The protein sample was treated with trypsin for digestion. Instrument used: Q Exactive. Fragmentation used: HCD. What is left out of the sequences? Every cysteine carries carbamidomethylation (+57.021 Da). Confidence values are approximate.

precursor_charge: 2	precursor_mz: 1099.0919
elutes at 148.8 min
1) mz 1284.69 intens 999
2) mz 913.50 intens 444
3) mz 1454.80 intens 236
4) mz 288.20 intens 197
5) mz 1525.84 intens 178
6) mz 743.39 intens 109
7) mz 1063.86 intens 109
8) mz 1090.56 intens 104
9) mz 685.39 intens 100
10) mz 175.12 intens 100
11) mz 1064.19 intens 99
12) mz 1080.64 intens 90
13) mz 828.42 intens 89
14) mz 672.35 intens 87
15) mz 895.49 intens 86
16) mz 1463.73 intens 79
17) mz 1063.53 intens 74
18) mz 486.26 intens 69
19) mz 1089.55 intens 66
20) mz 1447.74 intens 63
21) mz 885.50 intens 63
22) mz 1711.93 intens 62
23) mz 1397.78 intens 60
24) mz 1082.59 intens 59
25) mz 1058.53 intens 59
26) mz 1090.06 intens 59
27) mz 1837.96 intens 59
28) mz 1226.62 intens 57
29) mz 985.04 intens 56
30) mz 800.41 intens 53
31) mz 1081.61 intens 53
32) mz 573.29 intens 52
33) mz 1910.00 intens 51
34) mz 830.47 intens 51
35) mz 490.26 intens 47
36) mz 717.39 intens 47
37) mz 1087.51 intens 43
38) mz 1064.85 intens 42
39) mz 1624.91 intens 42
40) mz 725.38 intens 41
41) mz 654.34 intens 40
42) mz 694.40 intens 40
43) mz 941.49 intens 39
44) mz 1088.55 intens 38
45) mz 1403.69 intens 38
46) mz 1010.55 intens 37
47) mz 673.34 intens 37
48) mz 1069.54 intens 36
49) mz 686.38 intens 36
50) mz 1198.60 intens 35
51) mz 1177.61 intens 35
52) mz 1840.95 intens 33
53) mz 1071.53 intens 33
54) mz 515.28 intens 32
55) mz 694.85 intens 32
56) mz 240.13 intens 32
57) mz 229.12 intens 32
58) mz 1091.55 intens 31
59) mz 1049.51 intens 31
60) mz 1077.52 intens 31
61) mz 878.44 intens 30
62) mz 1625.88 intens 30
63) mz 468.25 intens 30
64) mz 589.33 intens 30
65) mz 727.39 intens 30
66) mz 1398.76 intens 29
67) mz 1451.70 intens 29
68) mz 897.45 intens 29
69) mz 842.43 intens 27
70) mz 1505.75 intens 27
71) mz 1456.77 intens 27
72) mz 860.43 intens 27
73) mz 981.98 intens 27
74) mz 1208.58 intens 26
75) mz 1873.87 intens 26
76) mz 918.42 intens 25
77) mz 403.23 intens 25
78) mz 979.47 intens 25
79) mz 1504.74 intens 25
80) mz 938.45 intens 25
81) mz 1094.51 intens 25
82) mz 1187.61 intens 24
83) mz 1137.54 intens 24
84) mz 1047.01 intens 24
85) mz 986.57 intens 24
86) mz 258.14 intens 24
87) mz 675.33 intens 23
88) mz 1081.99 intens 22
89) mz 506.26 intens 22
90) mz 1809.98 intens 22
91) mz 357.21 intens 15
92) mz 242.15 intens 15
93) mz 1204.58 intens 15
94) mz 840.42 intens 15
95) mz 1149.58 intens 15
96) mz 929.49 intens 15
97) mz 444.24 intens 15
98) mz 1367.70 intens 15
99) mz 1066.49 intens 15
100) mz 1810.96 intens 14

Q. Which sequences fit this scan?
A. VEKESVAGIPNSGVIQVSDLR (0.99)

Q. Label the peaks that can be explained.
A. 1284.69: y12+ | 913.50: b9+ | 1454.80: y14+ | 288.20: y2+ | 1525.84: y15+ | 743.39: b7+ | 1090.56: parent-NH3++ | 175.12: y1+ | 672.35: b6+ | 895.49: b9-H2O+ | 486.26: b4+ | 885.50: a9+ | 1711.93: y17+ | 1397.78: y13+ | 985.04: y19++ | 800.41: b8+ | 573.29: b5+ | 1910.00: b19+ | 830.47: y7+ | 490.26: y4+ | 717.39: y6+ | 1624.91: y16+ | 725.38: b7-H2O+ | 654.34: b6-H2O+ | 1010.55: b10+ | 1840.95: y18+ | 240.13: int(EK-H2O) | 229.12: b2+ | 468.25: b4-H2O+ | 589.33: y5+ | 403.23: y3+ | 986.57: y9+ | 258.14: int(EK) | 357.21: b3+ | 242.15: int(IQ) | 444.24: int(KESV) | 1367.70: b14+